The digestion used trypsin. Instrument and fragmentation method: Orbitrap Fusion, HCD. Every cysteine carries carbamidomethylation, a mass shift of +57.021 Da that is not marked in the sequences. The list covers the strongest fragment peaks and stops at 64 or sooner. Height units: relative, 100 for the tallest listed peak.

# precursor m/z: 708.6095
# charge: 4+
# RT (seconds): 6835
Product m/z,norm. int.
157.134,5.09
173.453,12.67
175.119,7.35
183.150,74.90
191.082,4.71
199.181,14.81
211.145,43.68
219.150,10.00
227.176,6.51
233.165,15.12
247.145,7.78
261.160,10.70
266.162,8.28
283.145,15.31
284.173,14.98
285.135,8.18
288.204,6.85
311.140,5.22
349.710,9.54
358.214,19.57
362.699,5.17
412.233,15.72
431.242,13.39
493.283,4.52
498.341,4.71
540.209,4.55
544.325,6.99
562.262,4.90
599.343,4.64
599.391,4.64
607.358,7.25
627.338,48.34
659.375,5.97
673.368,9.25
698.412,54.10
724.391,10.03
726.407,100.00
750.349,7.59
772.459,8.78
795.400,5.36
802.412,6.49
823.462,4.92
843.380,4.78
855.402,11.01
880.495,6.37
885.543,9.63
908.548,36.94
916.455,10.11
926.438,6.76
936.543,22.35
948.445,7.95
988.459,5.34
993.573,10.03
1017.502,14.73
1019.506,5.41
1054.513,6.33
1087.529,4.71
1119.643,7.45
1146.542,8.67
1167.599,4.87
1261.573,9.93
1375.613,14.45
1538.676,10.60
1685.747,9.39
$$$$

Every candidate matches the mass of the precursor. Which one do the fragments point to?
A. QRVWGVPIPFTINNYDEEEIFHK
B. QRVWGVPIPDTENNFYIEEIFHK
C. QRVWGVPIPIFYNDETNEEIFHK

Answer: C
Matched ions (b and y): 11 for A, 11 for B and 19 for C.

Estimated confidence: 98%
Fragment matches:
| m/z | ion |
|---|---|
| 284.173 | y2 |
| 431.242 | y3 |
| 544.325 | y4 |
| 673.368 | y5 |
| 802.412 | y6 |
| 916.455 | y7 |
| 1017.502 | y8 |
| 1146.542 | y9 |
| 1261.573 | y10 |
| 1375.613 | y11 |
| 1538.676 | y12 |
| 1685.747 | y13 |
| 843.380 | y13 2+ |
| 948.445 | y15 2+ |
| 627.338 | b5 |
| 726.407 | b6 |
| 823.462 | b7 |
| 412.233 | b7 2+ |
| 936.543 | b8 |
| 266.162 | y2-H2O |
| 599.343 | a5 |
| 698.412 | a6 |
| 908.548 | a8 |
| 358.214 | internal PIF |
| 540.209 | internal FYND |
| 750.349 | internal PIFYND |